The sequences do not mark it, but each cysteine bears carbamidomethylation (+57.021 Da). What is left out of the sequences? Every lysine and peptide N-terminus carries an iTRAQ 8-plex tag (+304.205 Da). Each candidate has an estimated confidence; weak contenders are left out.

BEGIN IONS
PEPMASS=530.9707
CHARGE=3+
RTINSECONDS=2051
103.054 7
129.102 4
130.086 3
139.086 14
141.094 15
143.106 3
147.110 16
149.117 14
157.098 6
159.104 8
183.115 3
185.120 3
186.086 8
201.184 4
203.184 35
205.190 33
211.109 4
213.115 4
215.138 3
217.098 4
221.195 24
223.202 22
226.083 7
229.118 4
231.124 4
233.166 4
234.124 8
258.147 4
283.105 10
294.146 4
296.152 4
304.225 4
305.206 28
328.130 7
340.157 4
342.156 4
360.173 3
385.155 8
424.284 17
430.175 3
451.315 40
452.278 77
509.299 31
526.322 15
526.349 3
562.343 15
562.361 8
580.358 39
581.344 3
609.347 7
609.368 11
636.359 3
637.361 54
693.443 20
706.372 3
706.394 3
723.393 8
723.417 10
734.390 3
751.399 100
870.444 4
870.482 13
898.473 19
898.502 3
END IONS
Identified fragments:
186.086 internal GQ
424.284 a(1)
451.315 y(1)
452.278 b(1)
509.299 b(2)
562.343 y(2)-18
580.358 y(2)
609.368 a(3)
637.361 b(3)
693.443 y(3)
751.399 b(4)
898.473 b(5)
Match: FGQNFLEK, probability 99%
Mods: only the fixed ones
Monoisotopic mass: 1589.9027 Da
Precursor error: -7.8 ppm
Intensity explained: 50%
Bond coverage: 7 of 7
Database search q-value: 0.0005
Protein match: Dynamin-type G domain-containing protein (SRL, A0ABI7WE53)
Location: 522-529
Protein's organism: Felis catus
Measured neutral mass: 1589.890 Da
Order not shown by the fragments: none

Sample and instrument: Sampled organism(s): Felis catus. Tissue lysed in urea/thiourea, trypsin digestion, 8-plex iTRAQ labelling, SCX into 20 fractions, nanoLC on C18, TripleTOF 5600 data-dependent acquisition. Sample details: time: 7 days post-infection. The protein sample was treated with trypsin for digestion. Acquisition instrument: TripleTOF 5600.